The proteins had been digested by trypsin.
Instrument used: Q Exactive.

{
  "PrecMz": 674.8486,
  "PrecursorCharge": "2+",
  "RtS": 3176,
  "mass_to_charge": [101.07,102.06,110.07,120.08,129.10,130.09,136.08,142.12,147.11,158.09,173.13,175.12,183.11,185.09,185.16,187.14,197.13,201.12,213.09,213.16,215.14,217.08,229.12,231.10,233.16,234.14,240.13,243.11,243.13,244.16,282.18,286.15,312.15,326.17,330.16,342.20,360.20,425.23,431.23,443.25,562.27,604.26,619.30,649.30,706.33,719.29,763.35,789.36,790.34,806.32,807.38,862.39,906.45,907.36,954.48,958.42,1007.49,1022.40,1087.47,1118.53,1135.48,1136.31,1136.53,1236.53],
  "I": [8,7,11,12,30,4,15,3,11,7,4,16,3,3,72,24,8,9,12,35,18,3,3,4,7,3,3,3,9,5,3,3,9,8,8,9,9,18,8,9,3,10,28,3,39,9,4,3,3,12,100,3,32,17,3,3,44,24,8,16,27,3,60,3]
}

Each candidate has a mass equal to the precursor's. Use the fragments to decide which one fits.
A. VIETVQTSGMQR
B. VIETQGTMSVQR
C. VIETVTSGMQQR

Result: C, VIETVTSGMQQR.

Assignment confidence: almost certain
Annotation: 807.38 y7 | 185.16 a2 | 1136.53 y10 | 1007.49 y9 | 706.33 y6 | 213.16 b2 | 906.45 y8 | 619.30 y5 | 425.23 b4-18 | 215.14 internal IE-28 | 1118.53 y10-18 | 175.12 y1 | 213.09 internal ET-18 | 312.15 internal ETV-18 | 201.12 internal TV | 342.20 b3 | 443.25 b4 | 243.13 internal IE | 101.07 imm Q | 330.16 internal ETV | 431.23 y3 | 158.09 y1-17 | 102.06 imm E | 173.13 internal TV-28 | 231.10 internal ET | 183.11 internal TV-18 | 789.36 y7-18 | 790.34 y7-17 | 286.15 y2-17